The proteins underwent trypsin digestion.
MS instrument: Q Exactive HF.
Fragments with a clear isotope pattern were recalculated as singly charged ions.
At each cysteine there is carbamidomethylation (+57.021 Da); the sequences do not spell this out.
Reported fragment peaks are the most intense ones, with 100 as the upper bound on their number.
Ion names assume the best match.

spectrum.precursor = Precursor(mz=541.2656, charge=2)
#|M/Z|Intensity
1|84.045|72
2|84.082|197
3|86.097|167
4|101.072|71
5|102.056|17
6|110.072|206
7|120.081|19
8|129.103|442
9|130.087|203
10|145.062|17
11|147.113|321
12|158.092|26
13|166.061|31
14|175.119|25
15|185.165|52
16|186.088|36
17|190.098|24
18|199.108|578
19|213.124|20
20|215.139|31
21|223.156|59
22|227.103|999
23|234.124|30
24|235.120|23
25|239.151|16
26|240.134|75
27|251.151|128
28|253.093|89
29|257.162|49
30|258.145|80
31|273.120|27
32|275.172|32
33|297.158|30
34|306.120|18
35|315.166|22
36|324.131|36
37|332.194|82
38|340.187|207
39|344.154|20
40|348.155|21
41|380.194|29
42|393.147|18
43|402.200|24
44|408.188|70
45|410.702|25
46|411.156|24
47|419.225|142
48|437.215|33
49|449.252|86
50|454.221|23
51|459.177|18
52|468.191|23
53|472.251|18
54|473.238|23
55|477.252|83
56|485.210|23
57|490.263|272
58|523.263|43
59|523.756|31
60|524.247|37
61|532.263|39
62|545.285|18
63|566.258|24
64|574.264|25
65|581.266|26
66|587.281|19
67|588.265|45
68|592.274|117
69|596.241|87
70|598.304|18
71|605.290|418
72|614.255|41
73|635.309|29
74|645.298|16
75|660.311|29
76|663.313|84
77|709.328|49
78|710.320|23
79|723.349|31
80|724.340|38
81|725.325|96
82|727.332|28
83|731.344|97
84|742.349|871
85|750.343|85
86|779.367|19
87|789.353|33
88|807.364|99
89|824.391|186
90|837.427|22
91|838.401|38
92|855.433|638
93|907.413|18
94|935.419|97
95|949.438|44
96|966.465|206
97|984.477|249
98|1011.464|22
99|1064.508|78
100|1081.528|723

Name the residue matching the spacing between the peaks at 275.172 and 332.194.
With a residue mass of 57.021, glycine (G) matches the gap of 57.022.

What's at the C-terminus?
That is lysine (K).

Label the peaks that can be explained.
E-H2O immonium (84.05), K-NH3 immonium (84.08), L/I immonium (86.10), Q immonium (101.07), E immonium (102.06), H immonium (110.07), y1-H2O (129.10), y1-NH3 (130.09), SG internal (145.06), y1 (147.11), GQ-CO internal (158.09), GQ internal (186.09), a2 (199.11), LH-CO internal (223.16), b2 (227.10), LH internal (251.15), HD internal (253.09), y2-H2O (257.16), y2-NH3 (258.15), SGQ internal (273.12), y2 (275.17), y3-NH3 (315.17), HDA internal (324.13), y3 (332.19), b3 (340.19), ELH internal (380.19), y4-NH3 (402.20), y4 (419.23), LHDA internal (437.22), y5-H2O (472.25), y5-NH3 (473.24), y5 (490.26), prec-H2O++ (532.26), b5-H2O (574.26), y6-H2O (587.28), y6-NH3 (588.27), b5 (592.27), y6 (605.29), b6-H2O (645.30), b6 (663.31), y7-H2O (724.34), y7-NH3 (725.33), y7 (742.35), b7 (750.34), a8 (779.37), b8-H2O (789.35), b8 (807.36), y8-H2O (837.43), y8-NH3 (838.40), y8 (855.43), b9 (935.42), y9-H2O (966.47), y9 (984.48), prec (1081.53)

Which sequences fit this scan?
PELHDASGQK (firm)

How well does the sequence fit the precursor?
Using the theoretical m/z of 541.2673, one obtains an error of -3.1 ppm.